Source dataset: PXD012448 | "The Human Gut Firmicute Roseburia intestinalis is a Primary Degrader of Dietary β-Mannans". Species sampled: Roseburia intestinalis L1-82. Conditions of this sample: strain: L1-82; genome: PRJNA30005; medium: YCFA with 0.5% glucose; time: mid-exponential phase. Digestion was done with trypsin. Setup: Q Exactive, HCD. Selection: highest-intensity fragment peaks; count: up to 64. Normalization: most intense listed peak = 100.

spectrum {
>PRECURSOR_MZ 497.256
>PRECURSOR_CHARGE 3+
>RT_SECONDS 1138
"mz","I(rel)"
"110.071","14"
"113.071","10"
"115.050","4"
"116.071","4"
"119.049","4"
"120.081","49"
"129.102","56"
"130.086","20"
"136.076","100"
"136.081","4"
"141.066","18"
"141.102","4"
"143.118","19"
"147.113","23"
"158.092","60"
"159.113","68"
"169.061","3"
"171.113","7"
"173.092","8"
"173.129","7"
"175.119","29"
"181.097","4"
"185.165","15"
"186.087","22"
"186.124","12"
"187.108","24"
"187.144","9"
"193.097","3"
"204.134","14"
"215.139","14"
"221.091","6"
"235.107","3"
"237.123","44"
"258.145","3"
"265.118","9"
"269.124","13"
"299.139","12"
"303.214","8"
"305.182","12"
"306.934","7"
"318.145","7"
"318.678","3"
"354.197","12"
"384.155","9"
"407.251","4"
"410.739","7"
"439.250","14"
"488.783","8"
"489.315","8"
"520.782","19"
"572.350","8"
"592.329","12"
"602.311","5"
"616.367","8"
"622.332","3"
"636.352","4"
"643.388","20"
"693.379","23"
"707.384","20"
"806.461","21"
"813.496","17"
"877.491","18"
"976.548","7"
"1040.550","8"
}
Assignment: NATYYGIAM[+15.9949]SVKR
Match probability: 0.99
Mods: oxidation on M9
Chemical formula: C65H104N18O20S
Backbone bonds with an ion: 10 of 12
Precursor neutral mass: 1488.746 Da
Stretches of unproven order: N1-A2, S10-V11
Peak identities: [(136.08, "immonium Y"), (158.09, "a2"), (169.06, "b2-NH3"), (175.12, "y1"), (186.09, "b2"), (269.12, "b3-H2O"), (303.21, "y2"), (318.68, "y5++"), (354.20, "y6++"), (384.16, "internal-YYG"), (407.25, "y8-CH4SO++"), (410.74, "y7++"), (439.25, "y8++"), (488.78, "y9-CH4SO++"), (489.32, "y4"), (520.78, "y9++"), (572.35, "y5-CH4SO"), (602.31, "y10++"), (636.35, "y5"), (643.39, "y6-CH4SO"), (707.38, "y6"), (813.50, "y8-CH4SO"), (877.49, "y8"), (1040.55, "y9")]